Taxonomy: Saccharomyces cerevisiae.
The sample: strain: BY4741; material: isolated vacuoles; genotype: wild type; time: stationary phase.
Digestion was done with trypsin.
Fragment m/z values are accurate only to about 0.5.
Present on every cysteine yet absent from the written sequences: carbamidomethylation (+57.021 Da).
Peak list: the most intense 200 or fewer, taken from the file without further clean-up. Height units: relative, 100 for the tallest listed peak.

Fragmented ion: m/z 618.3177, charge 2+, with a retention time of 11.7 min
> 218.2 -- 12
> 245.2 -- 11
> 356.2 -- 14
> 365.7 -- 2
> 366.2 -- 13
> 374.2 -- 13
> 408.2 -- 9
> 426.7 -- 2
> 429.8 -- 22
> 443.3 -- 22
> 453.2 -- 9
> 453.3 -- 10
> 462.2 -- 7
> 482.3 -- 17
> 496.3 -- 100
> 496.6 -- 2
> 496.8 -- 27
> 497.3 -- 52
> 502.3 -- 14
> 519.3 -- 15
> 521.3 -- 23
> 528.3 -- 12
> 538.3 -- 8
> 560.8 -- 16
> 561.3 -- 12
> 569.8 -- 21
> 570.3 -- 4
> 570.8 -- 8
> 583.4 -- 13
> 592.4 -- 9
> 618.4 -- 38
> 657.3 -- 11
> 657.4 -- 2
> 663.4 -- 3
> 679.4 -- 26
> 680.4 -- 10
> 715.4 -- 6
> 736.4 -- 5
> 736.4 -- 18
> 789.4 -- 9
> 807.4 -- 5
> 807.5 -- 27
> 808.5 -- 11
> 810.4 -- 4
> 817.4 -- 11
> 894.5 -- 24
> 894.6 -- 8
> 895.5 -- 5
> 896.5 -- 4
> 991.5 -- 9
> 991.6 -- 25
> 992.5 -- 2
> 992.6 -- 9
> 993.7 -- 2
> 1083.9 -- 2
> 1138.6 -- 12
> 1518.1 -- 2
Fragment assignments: y5 (521.3), y6 (592.4), y7 (679.4), y8 (736.4), y9 (807.5), y10 (894.5), y11 (991.6), y11++ (496.3), y12 (1138.6), y12++ (569.8), b2 (245.2), b8 (715.4), y9-H2O (789.4), y12-H2O++ (560.8), b5-H2O (482.3), y7 isotope (680.4), y9 isotope (808.5), y11 isotope (992.5)
Best match: PFPSAGSASSSIK, probability 0.99
Chemical formula: C54H86N14O19
Error: +1.2 ppm
Explained intensity: 46%
Cleavages seen: 8 of 12
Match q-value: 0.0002
Protein: Protein ORM1 (ORM1, P53224)
Organism: Saccharomyces cerevisiae